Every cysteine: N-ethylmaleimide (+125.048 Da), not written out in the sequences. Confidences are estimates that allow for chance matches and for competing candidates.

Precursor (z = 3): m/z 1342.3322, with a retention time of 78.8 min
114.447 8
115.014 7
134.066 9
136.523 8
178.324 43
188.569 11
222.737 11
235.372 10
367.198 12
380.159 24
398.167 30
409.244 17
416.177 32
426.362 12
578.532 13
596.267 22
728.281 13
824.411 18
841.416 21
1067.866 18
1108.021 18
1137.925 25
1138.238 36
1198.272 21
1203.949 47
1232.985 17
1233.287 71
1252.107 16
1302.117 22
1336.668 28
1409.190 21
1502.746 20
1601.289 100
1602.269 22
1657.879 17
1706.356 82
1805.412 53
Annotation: 398.167 (b5-H2O), 409.244 (internal PTPL), 416.177 (b5), 596.267 (b7-H2O), 824.411 (b9), 841.416 (y15(2+)), 1108.021 (y20(2+)), 1302.117 (y24(2+)), 1336.668 (precursor-NH3(3+)), 1409.190 (y26(2+)), 1601.289 (b32(2+)), 1706.356 (y32(2+)), 1805.412 (y34(2+))
ID: EGAASPTPLPTSVTLTSLSGYANQPSRPSFEGSQIYASR, tentative
Measured neutral mass: 4023.975 Da

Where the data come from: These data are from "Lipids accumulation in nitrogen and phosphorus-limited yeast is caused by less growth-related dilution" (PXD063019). The study's record names Yarrowia lipolytica and Rhodotorula toruloides. Peptides were generated by digestion with trypsin. MS/MS fragmentation: HCD.